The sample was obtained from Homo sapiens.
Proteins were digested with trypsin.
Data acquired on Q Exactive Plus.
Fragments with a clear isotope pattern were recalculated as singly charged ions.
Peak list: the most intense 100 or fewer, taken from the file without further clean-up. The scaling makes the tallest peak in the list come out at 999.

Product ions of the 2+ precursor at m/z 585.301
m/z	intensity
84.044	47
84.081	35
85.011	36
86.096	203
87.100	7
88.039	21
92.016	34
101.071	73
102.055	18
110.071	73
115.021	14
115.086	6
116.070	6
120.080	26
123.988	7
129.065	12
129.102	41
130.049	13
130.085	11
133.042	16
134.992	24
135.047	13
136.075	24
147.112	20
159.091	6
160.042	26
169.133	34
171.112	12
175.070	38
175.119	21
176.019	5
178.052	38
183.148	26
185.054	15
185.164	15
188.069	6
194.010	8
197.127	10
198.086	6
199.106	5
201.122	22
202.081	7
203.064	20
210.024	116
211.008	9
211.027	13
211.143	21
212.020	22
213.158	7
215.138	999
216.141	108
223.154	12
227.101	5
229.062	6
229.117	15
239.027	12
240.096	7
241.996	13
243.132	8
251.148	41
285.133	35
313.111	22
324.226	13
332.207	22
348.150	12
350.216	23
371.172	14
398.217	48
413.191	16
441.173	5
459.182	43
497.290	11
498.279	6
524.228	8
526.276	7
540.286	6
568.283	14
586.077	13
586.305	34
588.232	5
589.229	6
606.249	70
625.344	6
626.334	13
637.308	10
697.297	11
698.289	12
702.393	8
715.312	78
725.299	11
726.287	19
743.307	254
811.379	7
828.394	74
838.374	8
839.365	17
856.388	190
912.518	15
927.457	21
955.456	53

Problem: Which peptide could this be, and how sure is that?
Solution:
* DSQQFHLVPV - confident

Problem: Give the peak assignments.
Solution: 215.138 = y2, 203.064 = b2, 459.182 = b4, 606.249 = b5, 743.307 = b6, 856.388 = b7, 955.456 = b8, 197.127 = y2-H2O, 185.054 = b2-H2O, 313.111 = b3-H2O, 441.173 = b4-H2O, 588.232 = b5-H2O, 589.229 = b5-NH3, 725.299 = b6-H2O, 726.287 = b6-NH3, 838.374 = b7-H2O, 839.365 = b7-NH3, 88.039 = a1, 175.070 = a2, 715.312 = a6, 828.394 = a7, 927.457 = a8, 185.164 = internal LV-CO, 213.158 = internal LV, 223.154 = internal HL-CO, 251.148 = internal HL, 285.133 = internal FH, 350.216 = internal HLV, 398.217 = internal FHL, 413.191 = internal QFH, 526.276 = internal QFHL, 84.044 = imm Q-NH3, 86.096 = imm L/I, 101.071 = imm Q, 110.071 = imm H, 120.080 = imm F, 87.100 = imm L/I M+1, 216.141 = y2 M+1

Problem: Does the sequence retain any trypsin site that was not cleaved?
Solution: Zero.

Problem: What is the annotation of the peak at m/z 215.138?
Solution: At m/z 215.138 the ion is y2, which denotes the last 2 residues (PV), charge 1+.

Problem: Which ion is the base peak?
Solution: Ion: y2. m/z: 215.138. Corresponds to the last 2 residues (PV), charge 1+.